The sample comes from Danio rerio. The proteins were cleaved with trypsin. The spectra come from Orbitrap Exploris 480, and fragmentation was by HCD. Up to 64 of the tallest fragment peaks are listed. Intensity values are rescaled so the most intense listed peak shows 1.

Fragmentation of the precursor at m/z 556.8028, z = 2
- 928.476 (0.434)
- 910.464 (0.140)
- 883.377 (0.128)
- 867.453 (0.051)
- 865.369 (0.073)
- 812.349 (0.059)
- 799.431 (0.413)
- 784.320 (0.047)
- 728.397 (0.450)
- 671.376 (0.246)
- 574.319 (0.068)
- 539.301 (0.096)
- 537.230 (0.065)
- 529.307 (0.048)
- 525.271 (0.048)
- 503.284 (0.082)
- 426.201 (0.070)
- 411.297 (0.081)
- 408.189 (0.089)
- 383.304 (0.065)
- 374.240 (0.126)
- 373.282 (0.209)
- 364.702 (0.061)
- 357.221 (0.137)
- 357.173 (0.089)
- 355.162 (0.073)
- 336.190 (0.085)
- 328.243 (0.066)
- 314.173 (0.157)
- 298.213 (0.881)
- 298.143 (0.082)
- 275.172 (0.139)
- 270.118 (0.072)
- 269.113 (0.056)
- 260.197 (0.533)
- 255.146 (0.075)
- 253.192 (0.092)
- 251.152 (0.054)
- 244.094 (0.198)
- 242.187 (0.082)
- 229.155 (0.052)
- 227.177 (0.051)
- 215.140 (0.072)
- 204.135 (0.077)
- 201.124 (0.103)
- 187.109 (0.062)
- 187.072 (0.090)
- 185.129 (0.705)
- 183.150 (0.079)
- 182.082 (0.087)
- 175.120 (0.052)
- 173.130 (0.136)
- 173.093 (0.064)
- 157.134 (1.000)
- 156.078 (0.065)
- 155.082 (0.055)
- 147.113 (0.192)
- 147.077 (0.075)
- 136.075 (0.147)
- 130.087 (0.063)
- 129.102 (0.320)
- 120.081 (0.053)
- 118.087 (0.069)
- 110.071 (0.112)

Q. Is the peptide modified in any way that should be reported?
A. None to report.

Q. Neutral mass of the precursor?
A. The neutral mass is 1111.591 Da, from (m/z − 1.00728) × 2.

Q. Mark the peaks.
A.
147.113	y1 +K
204.135	y2 +G
275.172	y3 +A
374.240	y4 +V
503.284	y5 +E
574.319	y6 +A
671.376	y7 +P
336.190	y7++
728.397	y8 +G
364.702	y8++
799.431	y9 +A
928.476	y10 +E
185.129	b2 +AI
314.173	b3 +E
129.102	y1-H2O
130.087	y1-NH3
187.109	y2-NH3
910.464	y10-H2O
157.134	a2
155.082	internal GP
298.143	internal PAE
355.162	internal EAGP
525.271	internal PAEVAG

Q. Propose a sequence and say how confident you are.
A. AIEAGPAEVAGK
Conf.: high

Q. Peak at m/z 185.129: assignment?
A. The ion at m/z 185.129 is b2, corresponding to the first 2 residues (AI), charge 1+.

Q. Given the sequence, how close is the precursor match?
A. The calculated m/z is 556.8009, so the error is +3.3 ppm.